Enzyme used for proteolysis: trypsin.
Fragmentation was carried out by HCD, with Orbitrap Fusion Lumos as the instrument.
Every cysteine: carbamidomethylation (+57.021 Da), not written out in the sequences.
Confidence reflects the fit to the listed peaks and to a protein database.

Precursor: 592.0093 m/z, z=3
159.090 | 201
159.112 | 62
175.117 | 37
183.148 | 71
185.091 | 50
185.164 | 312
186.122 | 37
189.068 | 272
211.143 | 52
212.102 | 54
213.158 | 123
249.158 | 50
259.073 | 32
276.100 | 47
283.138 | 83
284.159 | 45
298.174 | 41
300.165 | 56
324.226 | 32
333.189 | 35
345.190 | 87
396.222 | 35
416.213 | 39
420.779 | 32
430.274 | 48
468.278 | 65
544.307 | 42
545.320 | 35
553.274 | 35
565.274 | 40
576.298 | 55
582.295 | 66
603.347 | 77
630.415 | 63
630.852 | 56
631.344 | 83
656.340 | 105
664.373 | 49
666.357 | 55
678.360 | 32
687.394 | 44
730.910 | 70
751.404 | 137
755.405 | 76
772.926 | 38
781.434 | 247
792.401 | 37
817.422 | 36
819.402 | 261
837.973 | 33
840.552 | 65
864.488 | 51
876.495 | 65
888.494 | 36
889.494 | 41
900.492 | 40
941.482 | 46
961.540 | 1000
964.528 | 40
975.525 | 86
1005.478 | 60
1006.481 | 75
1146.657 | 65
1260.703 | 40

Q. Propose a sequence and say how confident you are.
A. VITSLNGKPISSFAALR [near certain]

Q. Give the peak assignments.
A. 175.117 is y(1); 183.148 is internal-PI-CO; 185.164 is a(2); 186.122 is internal-GK; 211.143 is internal-PI; 213.158 is b(2); 298.174 is internal-PIS; 300.165 is internal-NGK; 416.213 is internal-TSLN; 430.274 is y(4); 545.320 is y(10)(2+); 630.852 is y(12)(2+); 664.373 is y(6); 687.394 is y(13)(2+); 730.910 is y(14)(2+); 751.404 is y(7); 772.926 is y(15)-NH3(2+); 781.434 is y(15)(2+); 837.973 is y(16)(2+); 864.488 is y(8); 961.540 is y(9); 1146.657 is y(11); 1260.703 is y(12)

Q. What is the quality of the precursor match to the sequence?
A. Theoretical m/z = 592.0122, thus error = -5.0 ppm.

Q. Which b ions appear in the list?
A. b2.

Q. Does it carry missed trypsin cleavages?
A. Count: 0.